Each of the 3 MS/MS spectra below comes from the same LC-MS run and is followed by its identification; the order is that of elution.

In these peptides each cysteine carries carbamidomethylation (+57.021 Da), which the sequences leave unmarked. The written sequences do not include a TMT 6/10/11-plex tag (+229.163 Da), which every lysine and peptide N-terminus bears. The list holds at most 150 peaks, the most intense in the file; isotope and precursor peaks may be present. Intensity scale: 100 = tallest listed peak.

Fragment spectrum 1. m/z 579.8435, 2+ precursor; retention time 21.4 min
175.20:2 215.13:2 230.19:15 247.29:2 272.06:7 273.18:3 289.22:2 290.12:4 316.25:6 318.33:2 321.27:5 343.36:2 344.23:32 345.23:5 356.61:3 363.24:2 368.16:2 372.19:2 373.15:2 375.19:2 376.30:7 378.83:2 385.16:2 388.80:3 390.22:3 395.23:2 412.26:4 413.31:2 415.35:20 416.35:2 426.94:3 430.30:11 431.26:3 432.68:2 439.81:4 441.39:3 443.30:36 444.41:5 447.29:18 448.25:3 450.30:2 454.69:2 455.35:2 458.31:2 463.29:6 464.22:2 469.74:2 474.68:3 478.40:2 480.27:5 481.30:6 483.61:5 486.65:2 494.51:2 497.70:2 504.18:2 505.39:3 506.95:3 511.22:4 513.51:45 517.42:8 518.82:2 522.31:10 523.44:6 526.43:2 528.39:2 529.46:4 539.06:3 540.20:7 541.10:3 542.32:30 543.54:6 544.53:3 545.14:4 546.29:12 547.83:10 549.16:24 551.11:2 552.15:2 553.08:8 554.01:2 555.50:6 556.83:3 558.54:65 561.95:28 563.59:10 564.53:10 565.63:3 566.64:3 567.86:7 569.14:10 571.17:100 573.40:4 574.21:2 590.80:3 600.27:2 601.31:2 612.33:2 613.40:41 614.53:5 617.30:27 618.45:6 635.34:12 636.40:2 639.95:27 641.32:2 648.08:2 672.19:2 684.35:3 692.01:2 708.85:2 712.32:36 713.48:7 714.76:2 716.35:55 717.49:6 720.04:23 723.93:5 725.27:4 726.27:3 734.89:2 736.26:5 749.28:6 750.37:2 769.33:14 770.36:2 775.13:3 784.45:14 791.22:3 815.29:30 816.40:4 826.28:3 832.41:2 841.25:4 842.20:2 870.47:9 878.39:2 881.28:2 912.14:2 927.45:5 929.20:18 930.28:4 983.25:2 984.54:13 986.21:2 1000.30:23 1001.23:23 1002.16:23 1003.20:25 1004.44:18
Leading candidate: NVVAVGTGGR (prob. 0.99)
Precursor error: +0.4 ppm | Explained intensity: 41% | Bond coverage: 9 of 9 | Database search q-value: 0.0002 | Taxon: Homo sapiens | Measured neutral mass: 1157.672 Da
Fragment annotation: 571.17 (parent-H2O(2+)), 716.35 (y8), 613.40 (b4), 443.30 (b2), 712.32 (b5), 344.23 (b1), 815.29 (y9), 542.32 (b3), 617.30 (y7), 415.35 (a2), 447.29 (y5), 769.33 (b6), 984.54 (b9), 546.29 (y6), 870.47 (b7), 713.48 (b5 iso1), 316.25 (a1), 717.49 (y8 iso1), 618.45 (y7 iso1), 927.45 (b8), 614.53 (b4 iso1), 444.41 (b2 iso1), 816.40 (y9 iso1), 448.25 (y5 iso1), 390.22 (y4), 175.20 (y1), 289.22 (y3), 770.36 (b6 iso1)

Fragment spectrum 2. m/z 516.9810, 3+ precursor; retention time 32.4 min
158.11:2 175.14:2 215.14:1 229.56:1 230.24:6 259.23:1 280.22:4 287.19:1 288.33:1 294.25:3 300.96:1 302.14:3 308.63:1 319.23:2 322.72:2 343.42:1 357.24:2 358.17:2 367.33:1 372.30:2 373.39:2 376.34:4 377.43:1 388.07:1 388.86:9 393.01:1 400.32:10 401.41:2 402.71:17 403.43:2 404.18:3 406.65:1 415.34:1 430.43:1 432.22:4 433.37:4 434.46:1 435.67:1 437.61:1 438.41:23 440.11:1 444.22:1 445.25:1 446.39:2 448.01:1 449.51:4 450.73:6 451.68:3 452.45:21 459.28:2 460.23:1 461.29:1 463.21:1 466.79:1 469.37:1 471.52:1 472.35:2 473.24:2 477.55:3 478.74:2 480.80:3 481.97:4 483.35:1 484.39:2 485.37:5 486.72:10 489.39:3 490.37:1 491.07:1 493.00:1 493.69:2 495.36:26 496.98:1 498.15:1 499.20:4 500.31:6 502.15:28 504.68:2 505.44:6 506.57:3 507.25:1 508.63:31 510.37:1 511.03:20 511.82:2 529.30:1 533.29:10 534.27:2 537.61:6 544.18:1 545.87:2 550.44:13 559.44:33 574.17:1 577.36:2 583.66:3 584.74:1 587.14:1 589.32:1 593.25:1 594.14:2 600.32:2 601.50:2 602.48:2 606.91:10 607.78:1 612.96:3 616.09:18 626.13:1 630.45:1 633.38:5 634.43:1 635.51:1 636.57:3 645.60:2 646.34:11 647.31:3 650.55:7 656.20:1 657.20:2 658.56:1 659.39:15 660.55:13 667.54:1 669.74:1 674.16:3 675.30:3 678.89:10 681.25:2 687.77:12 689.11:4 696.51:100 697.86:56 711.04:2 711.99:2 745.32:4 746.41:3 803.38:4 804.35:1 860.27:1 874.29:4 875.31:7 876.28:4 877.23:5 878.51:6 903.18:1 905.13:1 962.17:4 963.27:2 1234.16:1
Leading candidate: KGCVITISGR (prob. 0.99)
Precursor error: -0.7 ppm | Explained intensity: 31% | Bond coverage: 8 of 9 | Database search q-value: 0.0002 | Taxon: Homo sapiens | Measured neutral mass: 1547.921 Da
Fragment annotation: 559.44 (a1 or b6(2+)), 508.63 (b5(2+)), 452.45 (b4(2+)), 511.03 (parent-H2O(3+)), 616.09 (b7(2+)), 402.71 (b3(2+)), 659.39 (b8(2+)), 550.44 (b6-H2O(2+)), 687.77 (b9(2+)), 646.34 (y6), 606.91 (b7-H2O(2+)), 678.89 (b9-H2O(2+)), 533.29 (y5), 481.97 (y9(2+)), 745.32 (y7), 432.22 (y4), 647.31 (y6 iso1), 373.39 (y7(2+)), 175.14 (y1), 534.27 (y5 iso1), 158.11 (y1-NH3)

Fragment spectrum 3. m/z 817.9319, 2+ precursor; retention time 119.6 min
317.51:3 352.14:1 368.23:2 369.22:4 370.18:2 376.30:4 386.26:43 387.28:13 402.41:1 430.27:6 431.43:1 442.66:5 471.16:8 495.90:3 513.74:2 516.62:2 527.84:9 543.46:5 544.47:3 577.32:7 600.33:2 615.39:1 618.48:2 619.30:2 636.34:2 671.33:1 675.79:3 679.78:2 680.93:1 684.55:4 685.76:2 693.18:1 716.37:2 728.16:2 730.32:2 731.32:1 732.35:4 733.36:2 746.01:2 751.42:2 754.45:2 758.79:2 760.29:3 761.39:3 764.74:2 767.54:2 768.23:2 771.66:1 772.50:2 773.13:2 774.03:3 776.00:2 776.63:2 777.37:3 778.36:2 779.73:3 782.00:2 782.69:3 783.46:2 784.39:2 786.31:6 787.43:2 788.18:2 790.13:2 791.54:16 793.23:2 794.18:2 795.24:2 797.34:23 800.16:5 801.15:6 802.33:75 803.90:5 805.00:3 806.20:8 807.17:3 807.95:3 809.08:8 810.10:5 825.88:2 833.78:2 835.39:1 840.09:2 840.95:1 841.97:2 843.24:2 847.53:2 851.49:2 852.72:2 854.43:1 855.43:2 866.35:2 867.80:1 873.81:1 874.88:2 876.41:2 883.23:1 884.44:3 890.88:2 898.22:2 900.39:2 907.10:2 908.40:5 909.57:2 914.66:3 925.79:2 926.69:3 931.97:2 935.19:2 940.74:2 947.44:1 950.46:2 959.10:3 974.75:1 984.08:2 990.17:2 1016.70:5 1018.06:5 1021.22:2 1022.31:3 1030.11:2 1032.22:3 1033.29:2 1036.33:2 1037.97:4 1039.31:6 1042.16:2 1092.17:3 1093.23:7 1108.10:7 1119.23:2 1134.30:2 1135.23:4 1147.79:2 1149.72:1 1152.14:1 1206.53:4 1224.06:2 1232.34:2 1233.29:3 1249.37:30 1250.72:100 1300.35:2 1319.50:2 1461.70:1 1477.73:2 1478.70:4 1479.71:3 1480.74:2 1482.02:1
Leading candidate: SLIGCFNLDPNR (prob. 0.90)
Precursor error: +2.6 ppm | Explained intensity: 17% | Bond coverage: 4 of 11 | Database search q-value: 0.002 | Taxon: Homo sapiens | Measured neutral mass: 1633.849 Da
Fragment annotation: 386.26 (y3), 1249.37 (b9), 387.28 (y3 iso1), 809.08 (parent-H2O(2+)), 430.27 (b2), 543.46 (b3), 369.22 (y3-NH3), 732.35 (a5), 760.29 (b5), 368.23 (y3-H2O), 431.43 (b2 iso1)

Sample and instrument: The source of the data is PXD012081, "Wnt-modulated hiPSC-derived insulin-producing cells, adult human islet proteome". Organism of origin: Homo sapiens. The study tests whether modulating Wnt signalling (WNT3A, WNT4, WNT5A, WNT5B, WNT5A plus WNT5B, or the tankyrase inhibitor G007-LK) helps hiPSC-derived stage 7 insulin-producing cells mature toward adult human islets. Cells from three hiPSC lines at stages S6, S7 day 7, S7 day 14 and Wnt-modulated S7 cells, together with pooled adult human islets, were compared by TMT 11-plex global proteomics. Each LC-MS run is one basic-pH fraction of a multiplexed pool, so each run holds all conditions. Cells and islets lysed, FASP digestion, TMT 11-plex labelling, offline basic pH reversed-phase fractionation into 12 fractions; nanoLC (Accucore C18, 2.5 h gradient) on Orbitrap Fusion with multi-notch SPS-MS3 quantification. Conditions of this sample: run type: fraction series; material: hiPSC-derived pancreatic endocrine cells and adult pancreatic islets (mixed in TMT pool); extract: basic pH reversed-phase peptide fraction. For digestion, trypsin was used. MS2 spectra: CID, acquired on Orbitrap Fusion. Fragment tolerance: 0.5 m/z.